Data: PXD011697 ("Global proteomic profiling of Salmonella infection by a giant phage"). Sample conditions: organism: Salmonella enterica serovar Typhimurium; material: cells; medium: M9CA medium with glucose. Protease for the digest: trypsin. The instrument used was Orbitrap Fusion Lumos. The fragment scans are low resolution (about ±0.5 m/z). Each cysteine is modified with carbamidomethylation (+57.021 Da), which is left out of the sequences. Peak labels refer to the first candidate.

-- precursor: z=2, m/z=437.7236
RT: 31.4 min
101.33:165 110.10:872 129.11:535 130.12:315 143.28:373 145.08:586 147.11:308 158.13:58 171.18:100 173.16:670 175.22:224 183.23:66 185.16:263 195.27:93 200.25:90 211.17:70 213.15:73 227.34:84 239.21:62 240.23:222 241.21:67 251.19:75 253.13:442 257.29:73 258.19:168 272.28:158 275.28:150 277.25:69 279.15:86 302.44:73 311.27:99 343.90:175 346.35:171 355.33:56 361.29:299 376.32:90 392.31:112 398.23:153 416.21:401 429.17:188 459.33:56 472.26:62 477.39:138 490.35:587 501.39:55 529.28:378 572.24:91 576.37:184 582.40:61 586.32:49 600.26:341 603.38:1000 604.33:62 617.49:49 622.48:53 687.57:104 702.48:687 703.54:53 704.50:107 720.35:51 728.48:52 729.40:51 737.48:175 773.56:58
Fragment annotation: y1 (147.11) | y2 (275.28) | y3 (346.35) | y4 (459.33) | y5 (622.48) | y6 (737.48) | b2 (253.13) | b3 (416.21) | b4 (529.28) | b5 (600.26) | b6 (728.48) | y1-18 (129.11) | y2-18 (257.29) | y2-17 (258.19) | y6-17 (720.35) | b3-18 (398.23) | b5-18 (582.40)
Candidate: HDYLAQK [99%]
Modifications: none; Formula: C39H59N11O12; Calculated monoisotopic mass: 873.4345 Da; Error: -2.1 ppm; Bond coverage: 6 of 6; Precursor neutral mass: 873.433 Da